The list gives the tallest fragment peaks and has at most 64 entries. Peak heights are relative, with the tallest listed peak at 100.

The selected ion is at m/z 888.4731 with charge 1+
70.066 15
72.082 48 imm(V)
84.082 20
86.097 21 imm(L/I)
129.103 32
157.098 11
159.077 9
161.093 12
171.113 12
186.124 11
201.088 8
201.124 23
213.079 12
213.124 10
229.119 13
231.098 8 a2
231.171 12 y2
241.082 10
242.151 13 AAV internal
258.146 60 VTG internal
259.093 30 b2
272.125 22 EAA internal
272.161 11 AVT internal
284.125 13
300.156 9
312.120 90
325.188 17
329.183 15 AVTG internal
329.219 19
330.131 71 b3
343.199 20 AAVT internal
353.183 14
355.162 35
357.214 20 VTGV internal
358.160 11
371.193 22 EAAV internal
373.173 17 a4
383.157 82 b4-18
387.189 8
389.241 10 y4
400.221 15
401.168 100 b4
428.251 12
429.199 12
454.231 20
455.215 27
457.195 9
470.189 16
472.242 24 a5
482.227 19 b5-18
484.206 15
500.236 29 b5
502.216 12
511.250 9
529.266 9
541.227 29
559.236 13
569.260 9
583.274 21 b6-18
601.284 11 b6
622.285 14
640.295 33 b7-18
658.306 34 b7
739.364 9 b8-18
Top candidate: EEAAVTGVL
ID confidence: very high
Mods: none; Precursor mass error: +6.5 ppm; Intensity explained: 54%; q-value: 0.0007; Protein: DISP complex protein LRCH3 (LRCH3, Q96II8); Protein's organism: Homo sapiens; Order taken from the database: V8-L9

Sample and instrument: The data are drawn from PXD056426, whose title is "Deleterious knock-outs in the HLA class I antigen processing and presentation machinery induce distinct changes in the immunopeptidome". The sample was obtained from Homo sapiens. Sample details: strain: HAP1; material: cultured cells; extract: HLA class I immunopeptides (W6/32 immunoprecipitation). Keep in mind that nobody digested this sample with a protease before measuring it. MS2 spectra: HCD, acquired on Q Exactive HF.